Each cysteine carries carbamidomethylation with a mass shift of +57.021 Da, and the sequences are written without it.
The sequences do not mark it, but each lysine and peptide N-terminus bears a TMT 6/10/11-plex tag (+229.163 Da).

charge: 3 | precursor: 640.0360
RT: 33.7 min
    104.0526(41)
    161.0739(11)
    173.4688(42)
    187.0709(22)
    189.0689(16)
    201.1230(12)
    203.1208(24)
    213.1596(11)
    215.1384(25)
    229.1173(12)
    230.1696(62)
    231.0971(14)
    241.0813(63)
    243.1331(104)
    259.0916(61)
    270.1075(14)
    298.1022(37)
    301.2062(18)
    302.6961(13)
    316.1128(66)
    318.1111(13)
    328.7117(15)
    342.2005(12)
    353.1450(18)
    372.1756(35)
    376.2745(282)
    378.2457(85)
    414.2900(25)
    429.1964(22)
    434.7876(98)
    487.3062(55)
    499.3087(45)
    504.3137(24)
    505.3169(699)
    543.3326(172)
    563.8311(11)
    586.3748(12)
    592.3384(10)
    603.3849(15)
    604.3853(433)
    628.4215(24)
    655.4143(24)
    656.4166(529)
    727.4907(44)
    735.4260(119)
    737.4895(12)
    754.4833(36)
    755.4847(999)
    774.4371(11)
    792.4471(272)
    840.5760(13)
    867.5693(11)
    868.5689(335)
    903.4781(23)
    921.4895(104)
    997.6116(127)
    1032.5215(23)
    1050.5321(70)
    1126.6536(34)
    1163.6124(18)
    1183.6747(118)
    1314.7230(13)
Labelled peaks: 376.2745 y1 | 505.3169 y2 | 604.3853 y3 | 302.6961 y3^2 | 735.4260 y4 | 792.4471 y5 | 921.4895 y6 | 1050.5321 y7 | 1163.6124 y8 | 301.2062 b1 | 414.2900 b2 | 543.3326 b3 | 656.4166 b4 | 755.4847 b5 | 868.5689 b6 | 997.6116 b7 | 1126.6536 b8 | 1183.6747 b9 | 1314.7230 b10 | 487.3062 y2-18 | 586.3748 y3-18 | 774.4371 y5-18 | 903.4781 y6-18 | 1032.5215 y7-18 | 628.4215 a4 | 727.4907 a5 | 840.5760 a6 | 161.0739 int. GM-28 | 187.0709 int. EG | 189.0689 int. GM | 201.1230 int. VE-28 | 213.1596 int. LV | 215.1384 int. LE-28 | 229.1173 int. VE | 231.0971 int. EE-28 | 241.0813 int. EE-18 | 243.1331 int. LE | 259.0916 int. EE | 298.1022 int. EEG-18 | 316.1128 int. EEG | 318.1111 int. EGM | 342.2005 int. ELV | 372.1756 int. IEE | 429.1964 int. IEEG | 104.0526 immonium M | 230.1696 intact tag
Candidates, best first: {"ALELVIEEGMVEK": "99%"}
Modifications: only the fixed ones
Calculated monoisotopic mass: 1917.0898 Da
Mass error: -1.9 ppm
Bonds covered: 12 of 12
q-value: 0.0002

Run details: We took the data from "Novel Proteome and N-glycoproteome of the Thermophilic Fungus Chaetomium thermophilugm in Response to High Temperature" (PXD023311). organism=Thermochaetoides thermophila. Sample conditions: strain: CGMCC 3.17990; material: mycelium; medium: CCM medium; time: 3 days growth; temperature: 30, 50 and 55 °C mixed in one TMT set; fraction: 10. Proteins were proteolysed with trypsin. Instrument: Q Exactive Plus (fragmentation by HCD).